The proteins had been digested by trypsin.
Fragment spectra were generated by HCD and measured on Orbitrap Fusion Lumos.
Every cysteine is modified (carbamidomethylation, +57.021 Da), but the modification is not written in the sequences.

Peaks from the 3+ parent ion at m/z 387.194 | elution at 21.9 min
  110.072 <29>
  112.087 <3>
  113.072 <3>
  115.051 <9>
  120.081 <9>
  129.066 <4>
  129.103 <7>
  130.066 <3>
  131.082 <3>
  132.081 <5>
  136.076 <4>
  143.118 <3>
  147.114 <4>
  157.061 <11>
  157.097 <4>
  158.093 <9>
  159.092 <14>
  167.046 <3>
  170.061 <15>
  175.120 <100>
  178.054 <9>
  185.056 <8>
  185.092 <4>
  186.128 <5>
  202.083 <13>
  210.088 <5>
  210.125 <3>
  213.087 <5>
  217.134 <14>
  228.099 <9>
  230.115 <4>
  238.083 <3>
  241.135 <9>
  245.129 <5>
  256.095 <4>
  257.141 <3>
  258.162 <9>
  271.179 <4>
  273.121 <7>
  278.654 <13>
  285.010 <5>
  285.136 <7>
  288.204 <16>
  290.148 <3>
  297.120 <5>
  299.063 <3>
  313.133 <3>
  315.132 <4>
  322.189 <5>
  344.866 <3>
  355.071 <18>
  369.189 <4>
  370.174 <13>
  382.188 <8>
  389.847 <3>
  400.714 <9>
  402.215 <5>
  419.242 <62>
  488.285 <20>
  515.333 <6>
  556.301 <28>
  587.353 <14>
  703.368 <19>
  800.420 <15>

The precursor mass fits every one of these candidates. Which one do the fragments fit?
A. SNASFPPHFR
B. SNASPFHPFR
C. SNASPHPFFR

Result: B, SNASPFHPFR.

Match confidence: 99%
Interpreted peaks: y1+ at 175.12, y3+ at 419.24, imm. H at 110.07, y4+ at 556.30, y5+ at 703.37, y6+ at 800.42, y4++ at 278.65, internal NASP at 370.17, b2+ at 202.08, imm. F at 120.08, y6++ at 400.71, y1-NH3+ at 158.09, b2-NH3+ at 185.06, internal PFH at 382.19, internal FH at 285.14, b3+ at 273.12, a3+ at 245.13, y3-NH3+ at 402.22, y2+ at 322.19, b3-NH3+ at 256.10, internal SP-CO at 157.10, internal SP at 185.09, imm. R-NH3 at 112.09, y3++ at 210.13, internal FH-CO at 257.14